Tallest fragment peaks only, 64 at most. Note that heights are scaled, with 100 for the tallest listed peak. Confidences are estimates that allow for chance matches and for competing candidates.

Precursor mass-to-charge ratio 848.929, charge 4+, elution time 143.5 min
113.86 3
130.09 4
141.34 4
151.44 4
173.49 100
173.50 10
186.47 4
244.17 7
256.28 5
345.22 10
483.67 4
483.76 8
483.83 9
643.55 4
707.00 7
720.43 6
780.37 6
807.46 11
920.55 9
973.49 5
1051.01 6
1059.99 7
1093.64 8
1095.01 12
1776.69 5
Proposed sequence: M[Oxidation]KDNDLLVTELYHDPSNDAITALSVYLTPK
Confidence: 60%
Neutral mass: 3391.687 Da
Explained peaks:
y2: 244.17
y3: 345.22
y6: 720.43
y7: 807.46
y8: 920.55
y1-NH3: 130.09

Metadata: The sample comes from Homo sapiens. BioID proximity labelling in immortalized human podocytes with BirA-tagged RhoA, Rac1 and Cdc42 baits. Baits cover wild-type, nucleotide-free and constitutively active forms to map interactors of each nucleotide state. Sample details: material: immortalized podocytes, streptavidin pulldown; treatment: BioID bait Cdc42; genotype: wild type. For digestion, trypsin was used. These spectra were measured on Orbitrap Fusion.